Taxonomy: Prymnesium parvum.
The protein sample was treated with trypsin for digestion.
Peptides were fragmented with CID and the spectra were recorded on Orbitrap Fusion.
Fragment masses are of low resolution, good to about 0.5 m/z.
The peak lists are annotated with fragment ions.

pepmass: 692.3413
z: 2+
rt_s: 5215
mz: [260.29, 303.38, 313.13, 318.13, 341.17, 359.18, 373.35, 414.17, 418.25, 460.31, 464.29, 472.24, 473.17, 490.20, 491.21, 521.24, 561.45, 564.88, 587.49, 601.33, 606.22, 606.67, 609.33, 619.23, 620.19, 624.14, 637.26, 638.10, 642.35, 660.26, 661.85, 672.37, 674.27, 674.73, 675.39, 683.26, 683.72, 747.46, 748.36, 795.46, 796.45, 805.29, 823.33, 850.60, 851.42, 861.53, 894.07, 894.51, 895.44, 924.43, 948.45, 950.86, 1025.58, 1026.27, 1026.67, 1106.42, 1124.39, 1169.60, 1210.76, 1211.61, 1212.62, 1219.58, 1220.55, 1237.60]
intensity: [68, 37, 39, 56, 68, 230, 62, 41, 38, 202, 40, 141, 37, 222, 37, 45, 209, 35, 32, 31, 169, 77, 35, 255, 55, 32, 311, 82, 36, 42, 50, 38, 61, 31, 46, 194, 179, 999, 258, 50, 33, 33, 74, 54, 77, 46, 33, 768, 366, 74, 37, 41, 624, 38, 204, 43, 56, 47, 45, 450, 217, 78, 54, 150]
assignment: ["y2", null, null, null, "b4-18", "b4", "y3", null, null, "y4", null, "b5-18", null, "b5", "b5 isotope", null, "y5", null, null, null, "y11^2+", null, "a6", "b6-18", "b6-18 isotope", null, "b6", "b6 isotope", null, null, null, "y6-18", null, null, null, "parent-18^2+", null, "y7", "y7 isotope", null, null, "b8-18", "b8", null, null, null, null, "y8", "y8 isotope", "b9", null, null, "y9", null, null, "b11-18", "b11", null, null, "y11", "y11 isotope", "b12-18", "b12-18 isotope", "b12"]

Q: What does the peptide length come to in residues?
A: Residues: 13.

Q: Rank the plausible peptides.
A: TAGEMFGETSLLK
P(correct): 0.99

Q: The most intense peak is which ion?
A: The peak at m/z 747.46 comes from y7, that is, the last 7 residues (GETSLLK), charge 1+.

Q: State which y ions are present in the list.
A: y2, y3, y4, y5, y7, y8, y9 and y11.

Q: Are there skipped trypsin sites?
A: No site was missed.